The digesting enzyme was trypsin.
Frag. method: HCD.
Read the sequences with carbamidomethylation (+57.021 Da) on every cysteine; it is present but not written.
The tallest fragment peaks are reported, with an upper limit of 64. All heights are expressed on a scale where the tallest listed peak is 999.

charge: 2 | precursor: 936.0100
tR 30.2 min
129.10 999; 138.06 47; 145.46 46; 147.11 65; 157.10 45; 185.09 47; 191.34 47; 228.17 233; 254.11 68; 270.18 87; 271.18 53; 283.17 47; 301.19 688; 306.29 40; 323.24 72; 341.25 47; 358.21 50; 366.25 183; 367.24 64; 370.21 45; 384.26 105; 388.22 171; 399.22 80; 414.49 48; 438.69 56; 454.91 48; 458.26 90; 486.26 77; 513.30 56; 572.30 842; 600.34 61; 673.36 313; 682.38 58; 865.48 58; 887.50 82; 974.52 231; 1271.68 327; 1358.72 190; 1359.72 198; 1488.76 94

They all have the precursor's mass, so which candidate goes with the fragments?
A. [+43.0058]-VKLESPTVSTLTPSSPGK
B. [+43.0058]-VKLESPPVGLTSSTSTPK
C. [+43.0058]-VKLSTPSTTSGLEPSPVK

A
The number of matched b and y ions is 13 for A, 7 for B and 3 for C.

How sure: near certain, 99%
Fragment assignments: 129.10: y1-H2O; 572.30: y6; 301.19: y3; 1271.68: y13; 673.36: y7; 974.52: y10; 1359.72: y14 isotope; 1358.72: y14; 366.25: b3-H2O; 388.22: y4; 384.26: b3; 458.26: int(KLES); 887.50: y9; 399.22: int(LTPS); 486.26: int(PTVST); 147.11: y1; 367.24: b3-NH3; 600.34: b5; 513.30: b4; 271.18: b2; 185.09: int(SP); 370.21: y4-H2O; 157.10: int(SP-CO)